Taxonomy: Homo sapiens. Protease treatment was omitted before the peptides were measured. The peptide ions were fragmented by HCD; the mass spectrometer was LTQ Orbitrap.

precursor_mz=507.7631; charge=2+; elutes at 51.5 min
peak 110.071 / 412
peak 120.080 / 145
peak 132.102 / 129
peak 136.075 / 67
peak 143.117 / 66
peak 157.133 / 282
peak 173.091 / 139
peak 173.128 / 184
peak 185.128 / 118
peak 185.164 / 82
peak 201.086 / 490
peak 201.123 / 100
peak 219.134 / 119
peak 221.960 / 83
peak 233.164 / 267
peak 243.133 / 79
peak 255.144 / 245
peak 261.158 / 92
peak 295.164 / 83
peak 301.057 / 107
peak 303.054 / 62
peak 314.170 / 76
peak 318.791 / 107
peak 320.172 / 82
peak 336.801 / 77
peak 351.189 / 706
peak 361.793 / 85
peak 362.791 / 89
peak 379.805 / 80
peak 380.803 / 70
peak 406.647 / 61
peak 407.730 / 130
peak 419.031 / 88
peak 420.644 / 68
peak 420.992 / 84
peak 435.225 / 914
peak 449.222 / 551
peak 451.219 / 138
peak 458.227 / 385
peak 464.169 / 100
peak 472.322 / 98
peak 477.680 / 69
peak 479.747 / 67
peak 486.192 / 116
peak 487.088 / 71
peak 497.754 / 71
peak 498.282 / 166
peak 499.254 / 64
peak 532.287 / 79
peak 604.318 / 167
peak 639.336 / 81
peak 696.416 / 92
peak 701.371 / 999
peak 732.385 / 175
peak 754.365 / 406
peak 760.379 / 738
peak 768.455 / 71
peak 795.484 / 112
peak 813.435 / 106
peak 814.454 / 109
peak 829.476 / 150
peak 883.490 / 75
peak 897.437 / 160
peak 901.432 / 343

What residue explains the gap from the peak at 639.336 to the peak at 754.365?
The residue matching the gap of 115.029 is aspartate (D), residue mass 115.027.

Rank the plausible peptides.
{"LFDRPMHV": 0.99}

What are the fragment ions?
255.144,y2
639.336,y5
320.172,y5²⁺
754.365,y6
901.432,y7
451.219,y7²⁺
261.158,b2
532.287,b4
760.379,b6
897.437,b7
449.222,b7²⁺
233.164,a2
732.385,a6
110.071,H immonium
120.080,F immonium